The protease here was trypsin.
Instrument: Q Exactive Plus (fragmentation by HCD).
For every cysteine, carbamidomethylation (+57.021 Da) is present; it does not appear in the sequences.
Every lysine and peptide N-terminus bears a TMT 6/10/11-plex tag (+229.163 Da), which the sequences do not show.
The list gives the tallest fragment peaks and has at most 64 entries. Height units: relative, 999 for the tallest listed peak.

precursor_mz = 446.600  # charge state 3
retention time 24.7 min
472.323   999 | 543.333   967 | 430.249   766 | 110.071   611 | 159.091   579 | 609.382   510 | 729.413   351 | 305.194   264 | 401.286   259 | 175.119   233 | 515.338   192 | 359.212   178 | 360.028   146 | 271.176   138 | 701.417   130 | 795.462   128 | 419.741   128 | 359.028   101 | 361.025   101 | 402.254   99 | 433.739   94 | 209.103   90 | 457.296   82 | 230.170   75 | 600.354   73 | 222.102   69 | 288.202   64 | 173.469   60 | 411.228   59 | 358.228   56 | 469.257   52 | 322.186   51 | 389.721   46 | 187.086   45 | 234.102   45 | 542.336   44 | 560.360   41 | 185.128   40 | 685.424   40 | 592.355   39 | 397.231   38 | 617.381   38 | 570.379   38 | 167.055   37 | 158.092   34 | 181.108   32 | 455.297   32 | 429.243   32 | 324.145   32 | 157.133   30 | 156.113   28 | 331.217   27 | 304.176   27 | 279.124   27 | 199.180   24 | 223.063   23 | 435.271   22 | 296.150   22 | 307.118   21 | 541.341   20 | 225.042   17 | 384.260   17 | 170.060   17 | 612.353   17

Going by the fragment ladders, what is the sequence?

The precursor at m/z 446.600 with charge 3+ has a neutral mass of 1336.778 Da.

The y ladder begins at 19.018 (water plus a proton) and is read from the C-terminus:
y1 175.119: +156.101 = R
y2 288.202: +113.083 = L/I
y3 401.286: +113.084 = L/I
y4 472.323: +71.037 = A
y5 609.382: +137.059 = H
y6 795.462: +186.080 = W
Whole peptide (MH+) minus the last y ion: 542.32 = a gap (residues unknown)

b ladder, read from the N-terminal end, beginning with a proton (1.007):
b1 359.212: +358.205 = E with the terminal +229.16
b2 430.249: +71.037 = A
b3 543.333: +113.084 = L/I
b4 729.413: +186.080 = W

The sequence assigned to this spectrum is EAIWHAIIR, and its computed mass is 1336.782 Da. These steps cannot tell L from I.

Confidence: 99%
Ion assignments: 110.071 [Imm-H], 157.133 [int(AI-CO)], 158.092 [y1-NH3], 159.091 [Imm-W], 175.119 [y1], 181.108 [int(HA-CO)], 185.128 [int(AI)], 209.103 [int(HA)], 230.170 [tag ion], 271.176 [y2-NH3], 288.202 [y2], 296.150 [int(WH-CO)], 305.194 [y5(2+)], 322.186 [int(HAI)], 324.145 [int(WH)], 331.217 [a1], 359.212 [b1], 384.260 [y3-NH3], 389.721 [y6-NH3(2+)], 401.286 [y3], 402.254 [a2], 430.249 [b2], 433.739 [b5(2+)], 435.271 [int(HAII)], 455.297 [y4-NH3], 469.257 [b6(2+)], 472.323 [y4], 515.338 [a3], 543.333 [b3], 592.355 [y5-NH3], 609.382 [y5], 701.417 [a4], 729.413 [b4], 795.462 [y6]